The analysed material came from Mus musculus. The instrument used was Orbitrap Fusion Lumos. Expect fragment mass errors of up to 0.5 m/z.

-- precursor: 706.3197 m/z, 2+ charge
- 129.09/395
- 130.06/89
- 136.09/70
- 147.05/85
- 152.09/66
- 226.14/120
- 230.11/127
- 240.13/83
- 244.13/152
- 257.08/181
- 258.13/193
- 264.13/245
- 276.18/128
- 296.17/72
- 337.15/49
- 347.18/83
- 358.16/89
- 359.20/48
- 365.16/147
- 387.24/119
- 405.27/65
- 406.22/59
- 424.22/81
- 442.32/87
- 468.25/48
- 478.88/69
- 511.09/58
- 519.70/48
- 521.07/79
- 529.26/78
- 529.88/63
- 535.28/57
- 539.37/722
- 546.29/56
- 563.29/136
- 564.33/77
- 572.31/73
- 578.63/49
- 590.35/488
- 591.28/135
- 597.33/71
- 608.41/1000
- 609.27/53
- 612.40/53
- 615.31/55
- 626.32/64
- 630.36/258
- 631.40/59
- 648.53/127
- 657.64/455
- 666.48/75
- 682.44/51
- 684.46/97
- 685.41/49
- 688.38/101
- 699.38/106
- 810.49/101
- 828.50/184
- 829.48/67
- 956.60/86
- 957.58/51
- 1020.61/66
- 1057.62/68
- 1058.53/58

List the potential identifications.
KKTQEC[+57.0215]T[+79.9663]DPPK, 95%

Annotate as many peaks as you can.
- y1-H2O, 129.09
- y1, 147.05
- y2-H2O, 226.14
- b2-NH3, 240.13
- y2, 244.13
- b2, 257.08
- b3, 358.16
- b4-H2O, 468.25
- y9-H3PO4 2+, 529.26
- y5-H3PO4, 539.37
- b5-H2O, 597.33
- b5, 615.31
- precursor-H3PO4 2+, 657.64
- y6-H3PO4, 699.38

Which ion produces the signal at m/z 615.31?
Ion: b5. m/z: 615.31. Corresponds to the first 5 residues (KKTQE), charge 1+.

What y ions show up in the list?
y1 and y2.